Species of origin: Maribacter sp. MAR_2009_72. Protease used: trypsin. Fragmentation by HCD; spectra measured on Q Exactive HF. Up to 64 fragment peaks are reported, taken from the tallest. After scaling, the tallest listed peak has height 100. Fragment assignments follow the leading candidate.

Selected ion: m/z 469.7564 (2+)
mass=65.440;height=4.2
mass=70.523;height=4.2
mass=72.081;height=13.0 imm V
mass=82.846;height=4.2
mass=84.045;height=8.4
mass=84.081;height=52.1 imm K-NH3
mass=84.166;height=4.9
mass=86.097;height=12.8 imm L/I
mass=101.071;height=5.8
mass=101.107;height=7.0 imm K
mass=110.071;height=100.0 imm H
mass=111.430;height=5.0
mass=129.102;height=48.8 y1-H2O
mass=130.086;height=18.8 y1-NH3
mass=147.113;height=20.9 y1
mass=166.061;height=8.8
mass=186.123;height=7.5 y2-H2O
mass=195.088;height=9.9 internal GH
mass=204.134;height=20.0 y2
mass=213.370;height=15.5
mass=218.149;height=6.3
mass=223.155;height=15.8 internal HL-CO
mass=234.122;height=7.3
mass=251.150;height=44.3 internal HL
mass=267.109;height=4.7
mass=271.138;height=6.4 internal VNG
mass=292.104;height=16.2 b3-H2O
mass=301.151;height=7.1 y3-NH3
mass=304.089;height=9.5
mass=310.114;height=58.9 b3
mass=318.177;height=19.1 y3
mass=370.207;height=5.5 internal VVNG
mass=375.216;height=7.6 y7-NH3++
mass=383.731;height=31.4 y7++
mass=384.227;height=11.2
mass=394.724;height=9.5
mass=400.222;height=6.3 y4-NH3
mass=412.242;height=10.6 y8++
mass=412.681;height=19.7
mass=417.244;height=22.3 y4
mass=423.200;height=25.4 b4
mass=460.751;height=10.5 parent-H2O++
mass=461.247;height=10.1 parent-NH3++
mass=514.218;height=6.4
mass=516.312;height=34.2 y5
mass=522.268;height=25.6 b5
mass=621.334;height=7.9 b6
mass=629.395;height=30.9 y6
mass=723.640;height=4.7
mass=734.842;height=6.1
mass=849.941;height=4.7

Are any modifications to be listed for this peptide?
No, there is none to report.

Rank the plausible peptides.
DGHLVVNGK
Probability correct: 99%